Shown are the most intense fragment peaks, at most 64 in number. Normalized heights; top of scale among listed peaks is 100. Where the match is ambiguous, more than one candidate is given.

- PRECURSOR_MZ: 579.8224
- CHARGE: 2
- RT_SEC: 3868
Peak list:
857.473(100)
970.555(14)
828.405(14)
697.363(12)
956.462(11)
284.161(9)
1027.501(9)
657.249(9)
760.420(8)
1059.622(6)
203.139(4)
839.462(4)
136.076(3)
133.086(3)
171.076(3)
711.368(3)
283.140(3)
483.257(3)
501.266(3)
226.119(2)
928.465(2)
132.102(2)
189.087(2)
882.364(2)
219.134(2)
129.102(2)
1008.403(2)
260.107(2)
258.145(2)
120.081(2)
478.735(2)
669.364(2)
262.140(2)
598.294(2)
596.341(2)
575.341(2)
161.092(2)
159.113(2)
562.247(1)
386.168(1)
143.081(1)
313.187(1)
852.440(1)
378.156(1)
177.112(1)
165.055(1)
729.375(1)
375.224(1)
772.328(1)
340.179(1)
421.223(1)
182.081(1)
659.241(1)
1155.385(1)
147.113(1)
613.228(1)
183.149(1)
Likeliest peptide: STLPGQSLIDK
Probability correct: 99%
Elemental formula: C50H87N13O18 | Monoisotopic mass: 1157.6292 Da | Intensity explained: 56% | Bond coverage: 7 of 10 | Precursor neutral mass: 1157.630 Da | Order not fixed by the main ion series: S1-T2, G5-Q6, S7-L8
Matched peaks: 147.113 y1 | 262.140 y2 | 375.224 y3 | 575.341 y5 | 760.420 y7 | 857.473 y8 | 970.555 y9 | 189.087 b2 | 129.102 y1-H2O | 839.462 y8-H2O | 171.076 b2-H2O | 284.161 b3-H2O | 161.092 a2 | 283.140 int(PGQ) | 483.257 int(PGQSL) | 596.341 int(PGQSLI)

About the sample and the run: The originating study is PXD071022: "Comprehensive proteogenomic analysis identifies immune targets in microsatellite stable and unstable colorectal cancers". In terms of species, the sample is from Homo sapiens. Experimental condition: material: primary tumor tissue (colon); clinical group: colorectal adenocarcinoma; extract: HLA class I peptides (W6/32 immunoprecipitation). Enzyme field: none; sample not digested. Instrument | Orbitrap Ascend.